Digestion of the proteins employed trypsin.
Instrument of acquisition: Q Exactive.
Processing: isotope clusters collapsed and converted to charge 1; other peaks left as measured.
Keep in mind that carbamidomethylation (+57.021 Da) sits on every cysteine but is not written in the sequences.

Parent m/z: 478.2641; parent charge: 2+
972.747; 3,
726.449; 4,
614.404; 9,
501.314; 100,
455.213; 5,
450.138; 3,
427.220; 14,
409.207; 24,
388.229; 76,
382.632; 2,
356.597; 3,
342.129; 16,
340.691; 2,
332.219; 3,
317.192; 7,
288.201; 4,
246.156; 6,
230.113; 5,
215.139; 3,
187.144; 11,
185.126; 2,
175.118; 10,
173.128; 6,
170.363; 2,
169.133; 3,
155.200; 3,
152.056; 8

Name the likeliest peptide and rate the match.
(pyro)-QETIIAAAR (very high)

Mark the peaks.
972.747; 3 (?),
726.449; 4 (?),
614.404; 9 (y6),
501.314; 100 (y5),
455.213; 5 (b4),
450.138; 3 (?),
427.220; 14 (a4),
409.207; 24 (?),
388.229; 76 (y4),
382.632; 2 (?),
356.597; 3 (?),
342.129; 16 (b3),
340.691; 2 (?),
332.219; 3 (?),
317.192; 7 (y3),
288.201; 4 (?),
246.156; 6 (y2),
230.113; 5 (?),
215.139; 3 (internal TI),
187.144; 11 (internal TI-CO),
185.126; 2 (internal IA),
175.118; 10 (y1),
173.128; 6 (?),
170.363; 2 (?),
169.133; 3 (?),
155.200; 3 (?),
152.056; 8 (?)

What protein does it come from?
Coiled-coil domain-containing protein mdt-28 (mdt-28, H9G301), residues 171 to 179.

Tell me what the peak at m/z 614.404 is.
The signal at m/z 614.404 corresponds to y6, namely the last 6 residues (IIAAAR), charge 1+.

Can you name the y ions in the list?
y1, y2, y3, y4, y5 and y6.

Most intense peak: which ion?
m/z 501.314 is due to y5, that is, the last 5 residues (IAAAR), charge 1+.